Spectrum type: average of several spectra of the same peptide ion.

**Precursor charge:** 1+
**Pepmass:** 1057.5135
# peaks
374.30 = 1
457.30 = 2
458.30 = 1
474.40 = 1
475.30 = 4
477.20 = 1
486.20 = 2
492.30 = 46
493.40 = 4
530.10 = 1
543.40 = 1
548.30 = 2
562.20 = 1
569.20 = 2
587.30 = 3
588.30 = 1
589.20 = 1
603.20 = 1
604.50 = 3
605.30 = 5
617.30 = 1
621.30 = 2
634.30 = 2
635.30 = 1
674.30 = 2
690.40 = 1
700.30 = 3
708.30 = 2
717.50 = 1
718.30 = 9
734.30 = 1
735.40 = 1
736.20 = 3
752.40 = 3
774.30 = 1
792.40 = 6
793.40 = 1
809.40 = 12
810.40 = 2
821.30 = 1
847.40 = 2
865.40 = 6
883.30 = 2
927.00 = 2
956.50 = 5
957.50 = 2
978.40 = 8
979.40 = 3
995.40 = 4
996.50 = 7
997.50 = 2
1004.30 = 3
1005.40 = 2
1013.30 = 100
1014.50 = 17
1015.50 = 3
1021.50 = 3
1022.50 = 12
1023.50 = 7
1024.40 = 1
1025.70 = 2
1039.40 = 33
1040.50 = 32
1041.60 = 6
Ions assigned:
- y4, 492.30
- y4+i, 493.40
- b6-H2O, 605.30
- b7-H2O, 718.30
- y6, 752.40
- y7, 809.40
- y7+i, 810.40
- b8-H2O, 865.40
- y8, 956.50
- y8+i, 957.50
- parent-H2O, 1039.40
Plausible peptides:
1. TFGMEGLFR 99%
Formula: C48H72N12O13S; Monoisotopic mass: 1056.5063 Da; Share of listed intensity explained: 31%; Backbone bonds with an ion: 4 of 8; Protein's organism: Escherichia coli

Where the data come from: The sample was prepared from Escherichia coli. MS/MS fragmentation: CID. Expect fragment mass errors of up to 0.5 m/z.